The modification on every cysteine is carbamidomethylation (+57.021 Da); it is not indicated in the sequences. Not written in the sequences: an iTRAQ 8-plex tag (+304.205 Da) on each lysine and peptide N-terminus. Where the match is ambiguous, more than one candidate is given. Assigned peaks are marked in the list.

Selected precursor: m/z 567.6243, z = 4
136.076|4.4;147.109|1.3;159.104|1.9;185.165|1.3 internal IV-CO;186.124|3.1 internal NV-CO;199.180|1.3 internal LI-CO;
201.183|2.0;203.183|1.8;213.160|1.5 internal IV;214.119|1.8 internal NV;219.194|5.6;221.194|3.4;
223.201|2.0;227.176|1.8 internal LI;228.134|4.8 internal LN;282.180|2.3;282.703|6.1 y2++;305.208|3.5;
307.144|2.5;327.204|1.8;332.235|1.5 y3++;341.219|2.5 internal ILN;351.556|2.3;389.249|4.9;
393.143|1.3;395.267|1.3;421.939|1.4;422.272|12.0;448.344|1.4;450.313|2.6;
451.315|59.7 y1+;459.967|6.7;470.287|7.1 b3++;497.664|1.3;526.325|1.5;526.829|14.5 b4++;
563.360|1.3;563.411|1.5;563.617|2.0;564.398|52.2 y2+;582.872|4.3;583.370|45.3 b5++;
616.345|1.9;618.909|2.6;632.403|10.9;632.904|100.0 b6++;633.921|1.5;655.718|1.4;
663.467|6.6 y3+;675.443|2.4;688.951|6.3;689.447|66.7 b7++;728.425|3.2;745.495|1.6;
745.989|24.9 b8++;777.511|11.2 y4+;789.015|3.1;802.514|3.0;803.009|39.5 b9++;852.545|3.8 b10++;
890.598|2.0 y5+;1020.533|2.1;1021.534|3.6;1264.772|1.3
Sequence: KSDLIVILNVLK
Reliability: secure
Runners-up: nothing close
PTMs: only the fixed ones; Molecular formula: C84[13C]21H187N24[15N]3O26; Precursor mass error: -3.3 ppm; Share of listed intensity explained: 79%; Bond coverage: 9 of 11; Source protein: Ribosomal protein S2 (rps2, A0A6G7IUY6); Neutral mass: 2266.468 Da; Order not shown by the fragments: K1-D3

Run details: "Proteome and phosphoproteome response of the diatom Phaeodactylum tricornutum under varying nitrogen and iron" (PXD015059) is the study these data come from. Organism: Phaeodactylum tricornutum. Proteins were digested with trypsin. The mass spectrometer was LTQ Orbitrap Velos.